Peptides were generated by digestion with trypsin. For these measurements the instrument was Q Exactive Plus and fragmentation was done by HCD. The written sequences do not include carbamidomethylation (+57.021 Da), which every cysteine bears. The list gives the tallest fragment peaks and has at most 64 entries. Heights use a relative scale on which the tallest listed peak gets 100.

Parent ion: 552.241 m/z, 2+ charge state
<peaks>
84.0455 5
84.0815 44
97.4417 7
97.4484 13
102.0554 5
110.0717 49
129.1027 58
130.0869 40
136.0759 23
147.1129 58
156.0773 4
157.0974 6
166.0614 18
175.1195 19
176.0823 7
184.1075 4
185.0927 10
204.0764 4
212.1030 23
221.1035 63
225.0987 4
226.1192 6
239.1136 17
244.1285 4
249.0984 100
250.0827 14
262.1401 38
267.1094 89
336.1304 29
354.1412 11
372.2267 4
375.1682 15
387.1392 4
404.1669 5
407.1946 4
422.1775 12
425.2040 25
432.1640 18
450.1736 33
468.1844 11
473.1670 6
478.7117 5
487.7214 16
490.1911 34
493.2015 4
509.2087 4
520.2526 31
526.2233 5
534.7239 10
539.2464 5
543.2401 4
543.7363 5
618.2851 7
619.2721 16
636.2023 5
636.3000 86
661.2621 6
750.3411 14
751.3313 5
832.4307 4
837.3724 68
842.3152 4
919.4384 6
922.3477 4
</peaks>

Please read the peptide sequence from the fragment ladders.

Charge 2+ and m/z 552.241 put the neutral mass of the precursor at 1102.467 Da.

y ladder, read from the C-terminal end, beginning with water plus a proton (19.018):
y1 147.1129: +128.0951 = K
y2 262.1401: +115.0272 = D
y3 425.2040: +163.0639 = Y
y4 539.2464: +114.0424 = N
y5 636.3000: +97.0536 = P
y6 750.3411: +114.0411 = N
y7 837.3724: +87.0313 = S
What is left from the last y ion to MH+: 266.10 = possibly E + H

b ladder, read from the N-terminal end, beginning with a proton (1.007):
b2 267.1094: +266.1021 = possibly E + H
b3 354.1412: +87.0318 = S
b4 468.1844: +114.0432 = N

Sequence with mass gaps: [266.1021]SNPNYDK.

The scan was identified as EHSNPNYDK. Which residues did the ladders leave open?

266.1021 = EH (calculated 266.102)
The peptide's calculated mass is 1102.468 Da.

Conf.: 99%
Fragment assignments: 84.0455 [imm E-18], 84.0815 [imm K-17], 102.0554 [a1], 110.0717 [imm H], 129.1027 [y1-18], 130.0869 [y1-17], 136.0759 [imm Y], 147.1129 [y1], 184.1075 [int(NP-28)], 212.1030 [int(NP)], 225.0987 [int(HS)], 239.1136 [a2], 244.1285 [y2-18], 249.0984 [b2-18], 262.1401 [y2], 267.1094 [b2], 336.1304 [b3-18], 354.1412 [b3], 375.1682 [int(PNY)], 407.1946 [y3-18], 425.2040 [y3], 450.1736 [b4-18], 468.1844 [b4], 478.7117 [y8-18^2], 487.7214 [y8^2], 490.1911 [int(PNYD)], 539.2464 [y4], 543.2401 [precursor-18^2], 618.2851 [y5-18], 619.2721 [y5-17], 636.3000 [y5], 750.3411 [y6], 837.3724 [y7]